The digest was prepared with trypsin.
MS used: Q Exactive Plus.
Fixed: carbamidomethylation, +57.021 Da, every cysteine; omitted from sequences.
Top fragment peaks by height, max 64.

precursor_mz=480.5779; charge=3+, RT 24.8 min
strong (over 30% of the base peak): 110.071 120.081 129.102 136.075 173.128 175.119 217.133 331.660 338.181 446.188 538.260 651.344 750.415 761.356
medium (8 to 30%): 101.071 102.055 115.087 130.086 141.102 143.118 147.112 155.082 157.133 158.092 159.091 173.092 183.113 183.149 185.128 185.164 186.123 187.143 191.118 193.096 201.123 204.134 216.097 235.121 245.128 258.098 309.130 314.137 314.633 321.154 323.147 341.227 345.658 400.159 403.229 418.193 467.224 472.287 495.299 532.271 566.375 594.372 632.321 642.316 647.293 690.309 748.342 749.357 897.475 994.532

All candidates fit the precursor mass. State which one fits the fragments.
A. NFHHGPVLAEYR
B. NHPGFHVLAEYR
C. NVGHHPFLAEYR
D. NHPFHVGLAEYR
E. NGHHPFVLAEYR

Option E. Counting the matched b and y ions gives 8 for A, 8 for B, 6 for C, 5 for D and 12 for E.

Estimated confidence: 0.99
Ion assignments: 102.055 imm E; 110.071 imm H; 120.081 imm F; 136.075 imm Y; 157.133 internal LA-CO; 158.092 y1-NH3+; 175.119 y1+; 185.128 internal LA; 217.133 internal PF-CO; 245.128 internal PF; 309.130 b3+; 321.154 y2-NH3+; 338.181 y2+; 345.658 b6++; 418.193 a4+; 446.188 b4+; 467.224 y3+; 538.260 y4+; 651.344 y5+; 690.309 b6+; 750.415 y6+; 897.475 y7+; 994.532 y8+